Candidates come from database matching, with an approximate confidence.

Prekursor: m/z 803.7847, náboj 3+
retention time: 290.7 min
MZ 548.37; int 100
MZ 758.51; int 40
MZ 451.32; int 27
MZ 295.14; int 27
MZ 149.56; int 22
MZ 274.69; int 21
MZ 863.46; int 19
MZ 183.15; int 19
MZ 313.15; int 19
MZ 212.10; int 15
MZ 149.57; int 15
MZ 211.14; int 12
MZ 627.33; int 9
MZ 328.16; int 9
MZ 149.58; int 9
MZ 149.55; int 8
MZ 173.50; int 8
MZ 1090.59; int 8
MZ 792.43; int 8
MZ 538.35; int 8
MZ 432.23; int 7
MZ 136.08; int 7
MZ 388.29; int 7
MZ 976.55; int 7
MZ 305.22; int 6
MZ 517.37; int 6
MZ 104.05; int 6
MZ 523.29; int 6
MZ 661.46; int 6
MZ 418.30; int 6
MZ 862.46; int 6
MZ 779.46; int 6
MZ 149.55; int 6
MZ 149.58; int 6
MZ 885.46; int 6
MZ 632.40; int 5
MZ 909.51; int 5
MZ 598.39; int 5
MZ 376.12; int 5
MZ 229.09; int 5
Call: MEDTLVNNVPLPNTLPLPK(tmtpro) (fairly confident, 90%)
PTMs: a TMTpro tag on K19
Calculated mass: 2408.3310 Da
Precursor error: +0.5 ppm
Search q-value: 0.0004
Protein match: Protein PRRC2C (Prrc2c, Q3TLH4)
Taxon: Mus musculus
Observed mass: 2408.332 Da
Order not shown by the fragments: M1-D3, T4-L15
Fragment matches: 451.32: y_1, 548.37: y_2, 274.69: y_2++, 661.46: y_3, 758.51: y_4, 376.12: b_3, 295.14: int(PNT-H2O), 313.15: int(PNT), 328.16: int(VNN), 523.29: int(PLPNT), 104.05: imm(M), 305.22: tag ion

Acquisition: The sample was prepared from Mus musculus. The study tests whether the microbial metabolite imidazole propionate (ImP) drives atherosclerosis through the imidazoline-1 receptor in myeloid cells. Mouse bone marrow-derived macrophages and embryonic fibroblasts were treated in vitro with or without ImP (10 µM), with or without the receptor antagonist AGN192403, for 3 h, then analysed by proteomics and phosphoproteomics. Protease for the digest: trypsin. The measurements used Orbitrap Fusion as the mass spectrometer and HCD for fragmentation.